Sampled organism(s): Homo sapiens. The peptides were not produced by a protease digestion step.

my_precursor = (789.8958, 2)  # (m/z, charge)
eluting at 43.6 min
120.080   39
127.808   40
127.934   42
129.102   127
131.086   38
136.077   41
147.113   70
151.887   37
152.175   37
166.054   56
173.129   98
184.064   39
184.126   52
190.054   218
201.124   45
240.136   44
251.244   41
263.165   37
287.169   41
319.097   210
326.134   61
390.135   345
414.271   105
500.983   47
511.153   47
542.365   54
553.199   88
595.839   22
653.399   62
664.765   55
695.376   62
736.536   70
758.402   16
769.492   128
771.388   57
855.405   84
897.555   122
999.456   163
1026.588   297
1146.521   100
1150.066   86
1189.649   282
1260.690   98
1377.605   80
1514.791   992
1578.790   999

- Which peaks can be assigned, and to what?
  y(1)-H2O = 129.102, immonium Y = 136.077, y(1) = 147.113, b(1) = 190.054, b(2) = 319.097, b(3)-CH4SO = 326.134, b(3) = 390.135, y(4) = 414.271, y(5) = 542.365, b(4) = 553.199, y(6)-NH3 = 653.399, y(12)^2 = 695.376, y(7) = 769.492, y(8) = 897.555, y(9) = 1026.588, y(10) = 1189.649, y(11) = 1260.690, precursor = 1578.790

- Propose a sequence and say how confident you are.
  [+42.0106]-M[+15.9949]EAYEQVQKGPLK
Assignment confidence: 99%

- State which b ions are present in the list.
  b1, b2, b3 and b4.

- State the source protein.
  Protein FAM32A (FAM32A, Q9Y421), residues 1 to 13.

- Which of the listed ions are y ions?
  y1, y4, y5, y7, y8, y9, y10, y11 and y12.

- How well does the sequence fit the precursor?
  Computed m/z 789.8952, giving +0.7 ppm error.